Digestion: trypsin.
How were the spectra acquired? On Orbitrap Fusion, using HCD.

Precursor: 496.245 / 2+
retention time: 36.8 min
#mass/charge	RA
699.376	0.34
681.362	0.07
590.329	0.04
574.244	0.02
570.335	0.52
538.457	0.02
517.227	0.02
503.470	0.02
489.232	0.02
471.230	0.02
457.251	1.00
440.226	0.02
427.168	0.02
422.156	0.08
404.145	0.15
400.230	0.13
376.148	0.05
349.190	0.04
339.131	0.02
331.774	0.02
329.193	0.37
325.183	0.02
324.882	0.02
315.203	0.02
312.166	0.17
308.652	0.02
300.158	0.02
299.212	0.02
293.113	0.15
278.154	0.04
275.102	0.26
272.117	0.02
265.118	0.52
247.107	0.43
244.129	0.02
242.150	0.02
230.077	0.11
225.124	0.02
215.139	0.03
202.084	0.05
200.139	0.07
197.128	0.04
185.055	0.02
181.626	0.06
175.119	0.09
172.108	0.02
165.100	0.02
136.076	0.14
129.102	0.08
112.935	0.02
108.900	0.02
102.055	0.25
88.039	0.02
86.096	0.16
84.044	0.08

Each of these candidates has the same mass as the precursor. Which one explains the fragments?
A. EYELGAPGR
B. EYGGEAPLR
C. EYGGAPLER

Option: A; peptide: EYELGAPGR. The number of matched b and y ions is 8 for A, 3 for B and 3 for C.

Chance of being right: 99%
Ion assignments: 457.251 y5; 265.118 a2; 570.335 y6; 329.193 y3; 699.376 y7; 275.102 b2-H2O; 102.055 a1; 312.166 y3-NH3; 86.096 L/I immonium; 293.113 b2; 404.145 b3-H2O; 136.076 Y immonium; 400.230 y4; 175.119 y1; 84.044 E-H2O immonium; 422.156 b3; 681.362 y7-H2O; 440.226 y5-NH3; 517.227 b4-H2O; 574.244 b5-H2O; 242.150 internal-LGA